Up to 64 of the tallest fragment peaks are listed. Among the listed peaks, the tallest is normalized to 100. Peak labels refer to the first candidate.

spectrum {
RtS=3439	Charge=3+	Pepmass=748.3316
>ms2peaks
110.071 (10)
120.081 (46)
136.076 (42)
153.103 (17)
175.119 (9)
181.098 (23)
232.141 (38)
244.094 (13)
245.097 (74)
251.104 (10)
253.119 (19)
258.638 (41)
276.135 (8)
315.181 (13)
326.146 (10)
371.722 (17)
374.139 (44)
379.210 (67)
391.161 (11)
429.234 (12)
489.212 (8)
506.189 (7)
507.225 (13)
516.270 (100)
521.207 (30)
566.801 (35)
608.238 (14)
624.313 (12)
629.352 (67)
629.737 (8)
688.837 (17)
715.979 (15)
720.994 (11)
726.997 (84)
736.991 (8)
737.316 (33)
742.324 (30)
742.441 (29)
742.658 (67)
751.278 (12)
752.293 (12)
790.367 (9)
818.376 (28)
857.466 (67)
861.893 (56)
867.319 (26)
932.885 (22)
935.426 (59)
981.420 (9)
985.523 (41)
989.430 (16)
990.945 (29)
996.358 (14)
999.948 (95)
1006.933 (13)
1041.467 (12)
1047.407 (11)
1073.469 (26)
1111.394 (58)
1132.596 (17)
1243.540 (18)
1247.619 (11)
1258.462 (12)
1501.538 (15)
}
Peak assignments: 516.270 [y4] | 999.948 [y17²⁺] | 726.997 [p-CH4SO³⁺] | 245.097 [b2] | 742.658 [p-NH3³⁺] | 857.466 [y7] | 379.210 [y3] | 629.352 [y5] | 935.426 [y16²⁺] | 1111.394 [b10] | 861.893 [y15²⁺] | 120.081 [immonium F] | 374.139 [b3] | 985.523 [y8] | 258.638 [y4²⁺] | 232.141 [y2] | 566.801 [y9²⁺] | 521.207 [b4] | 742.324 [p-H2O³⁺] | 990.945 [y17-H2O²⁺] | 742.441 [y6] | 818.376 [y14²⁺] | 867.319 [b8] | 1073.469 [y18²⁺] | 181.098 [b2-CH4SO] | 932.885 [b16²⁺] | 688.837 [y11²⁺] | 1132.596 [y9] | 371.722 [y6²⁺] | 715.979 [y18³⁺] | 1501.538 [b13] | 608.238 [b5] | 996.358 [b9] | 244.094 [int(QD)] | 315.181 [y5²⁺] | 1041.467 [y18-CH4SO²⁺] | 624.313 [y10²⁺] | 752.293 [b7] | 429.234 [y7²⁺] | 1258.462 [b11] | 1247.619 [y10] | 391.161 [int(DFQ)] | 110.071 [immonium H] | 175.119 [y1] | 276.135 [int(FQ)] | 506.189 [int(DFQD)]
Call: PM(+15.99)EFSGSDEDFQDLLHFGR
Confidence: almost certain
PTMs: oxidation on M2; Theoretical neutral mass: 2241.9637 Da; Error: +4.1 ppm; Cleavages seen: 17 of 18; Species: Homo sapiens; Observed mass: 2241.973 Da; Order not shown by the fragments: G6-S7

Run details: The sample comes from Homo sapiens. MS2 fragmentation method: HCD.